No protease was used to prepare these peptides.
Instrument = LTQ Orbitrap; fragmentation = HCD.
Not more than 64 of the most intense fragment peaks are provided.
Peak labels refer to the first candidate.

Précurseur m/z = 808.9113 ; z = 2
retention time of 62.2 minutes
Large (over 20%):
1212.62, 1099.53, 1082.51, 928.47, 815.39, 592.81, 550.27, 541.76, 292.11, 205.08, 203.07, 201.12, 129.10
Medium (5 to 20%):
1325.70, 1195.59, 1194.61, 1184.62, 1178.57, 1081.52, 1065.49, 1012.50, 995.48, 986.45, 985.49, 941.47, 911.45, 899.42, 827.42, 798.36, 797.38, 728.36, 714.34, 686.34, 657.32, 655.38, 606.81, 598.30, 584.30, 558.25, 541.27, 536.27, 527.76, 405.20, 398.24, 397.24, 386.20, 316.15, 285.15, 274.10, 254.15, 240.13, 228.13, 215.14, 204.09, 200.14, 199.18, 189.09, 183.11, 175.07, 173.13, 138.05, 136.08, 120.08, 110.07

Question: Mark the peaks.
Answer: 173.13: a2, 175.07: int SD-28, 183.11: b2-18, 200.14: int NI-28, 201.12: b2, 203.07: int SD, 205.08: y2, 228.13: int NI, 254.15: b3-18, 274.10: y3-18, 285.15: int IGN, 292.11: y3, 316.15: int ISD, 386.20: b4, 405.20: y4, 541.27: b11-18^2, 541.76: b11-17^2, 550.27: b11^2, 558.25: b6, 598.30: b12-17^2, 606.81: b12^2, 686.34: b7, 797.38: b8-18, 798.36: b8-17, 815.39: b8, 911.45: b9-17, 928.47: b9, 985.49: b10, 1081.52: b11-18, 1082.51: b11-17, 1099.53: b11, 1184.62: a12, 1194.61: b12-18, 1195.59: b12-17, 1212.62: b12, 1325.70: b13

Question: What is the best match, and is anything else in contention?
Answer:
* ISANGDKEIGNIISDA (prob. 0.99)

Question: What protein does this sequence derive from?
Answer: 60 kDa heat shock protein, mitochondrial (HSPD1, P10809), residues 174 to 189.

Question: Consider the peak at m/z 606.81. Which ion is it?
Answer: The ion b12^2 accounts for m/z 606.81: the first 12 residues (ISANGDKEIGNI), charge 2+.